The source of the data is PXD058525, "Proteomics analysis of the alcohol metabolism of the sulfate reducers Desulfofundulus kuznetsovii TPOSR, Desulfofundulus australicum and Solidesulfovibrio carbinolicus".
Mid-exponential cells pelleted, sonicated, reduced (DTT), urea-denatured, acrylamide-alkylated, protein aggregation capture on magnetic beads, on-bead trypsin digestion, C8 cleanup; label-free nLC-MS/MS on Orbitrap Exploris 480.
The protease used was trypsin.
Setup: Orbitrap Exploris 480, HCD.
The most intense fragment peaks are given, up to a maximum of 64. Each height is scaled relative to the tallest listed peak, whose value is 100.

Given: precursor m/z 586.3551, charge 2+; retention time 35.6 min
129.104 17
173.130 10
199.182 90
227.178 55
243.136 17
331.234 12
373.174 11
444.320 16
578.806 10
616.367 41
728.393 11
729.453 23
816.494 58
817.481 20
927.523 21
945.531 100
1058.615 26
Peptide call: ILESLGDLLAK (0.99)
Mods: none
Chemical formula: C53H94N12O17
Calculated monoisotopic mass: 1170.6860 Da
Matched intensity: 92%
Cleavages seen: 7 of 10
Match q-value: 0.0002
Protein match: TetR/AcrR family transcriptional regulator (C3Y92_12175, A0A4P6HLQ0)
Residues: 19-29
Measured neutral mass: 1170.696 Da
Order taken from the database: G6-D7, L9-K11
Annotated peaks: y3 at 331.234; y4 at 444.320; y6 at 616.367; y7 at 729.453; y8 at 816.494; y9 at 945.531; y10 at 1058.615; b2 at 227.178; b7 at 728.393; y1-H2O at 129.104; y9-H2O at 927.523; a2 at 199.182; int(LE) at 243.136; int(SLGD) at 373.174